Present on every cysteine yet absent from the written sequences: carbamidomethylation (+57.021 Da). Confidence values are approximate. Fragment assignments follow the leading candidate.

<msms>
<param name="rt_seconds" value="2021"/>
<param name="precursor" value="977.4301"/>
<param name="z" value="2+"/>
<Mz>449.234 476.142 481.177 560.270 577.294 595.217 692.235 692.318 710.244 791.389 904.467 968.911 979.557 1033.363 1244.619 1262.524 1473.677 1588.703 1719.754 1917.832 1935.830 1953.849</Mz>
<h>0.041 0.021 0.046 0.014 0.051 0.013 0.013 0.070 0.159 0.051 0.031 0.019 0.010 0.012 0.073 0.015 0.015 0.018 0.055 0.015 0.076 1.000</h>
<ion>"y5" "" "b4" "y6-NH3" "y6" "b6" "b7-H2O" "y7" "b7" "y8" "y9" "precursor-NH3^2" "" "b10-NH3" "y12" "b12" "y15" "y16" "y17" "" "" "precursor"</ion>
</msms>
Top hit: FSMDGGDPDQIVDQGTGSK
Confidence: 99%
Precursor error: +1.8 ppm
Intensity explained: 93%
Cleavages seen: 10 of 18
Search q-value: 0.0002
From protein: Aminoacyl-histidine dipeptidase (CCNA_03127, A0A0H3CE08)
Position in protein: 208-226
Specificity: one end was not made by the enzyme
Residues whose order the peaks leave open: F1-S2, P8-Q10, G15-K19

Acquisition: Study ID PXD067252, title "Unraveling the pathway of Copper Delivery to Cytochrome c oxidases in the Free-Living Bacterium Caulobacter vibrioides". The sample comes from Caulobacter vibrioides NA1000. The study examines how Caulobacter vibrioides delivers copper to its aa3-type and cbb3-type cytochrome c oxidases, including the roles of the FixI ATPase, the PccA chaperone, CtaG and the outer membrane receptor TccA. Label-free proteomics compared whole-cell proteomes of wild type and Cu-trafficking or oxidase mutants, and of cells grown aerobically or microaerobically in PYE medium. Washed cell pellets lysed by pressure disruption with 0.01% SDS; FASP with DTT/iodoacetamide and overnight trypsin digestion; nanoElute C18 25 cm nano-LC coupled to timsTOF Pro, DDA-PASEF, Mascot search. Digest: trypsin. These spectra were measured on timsTOF Pro.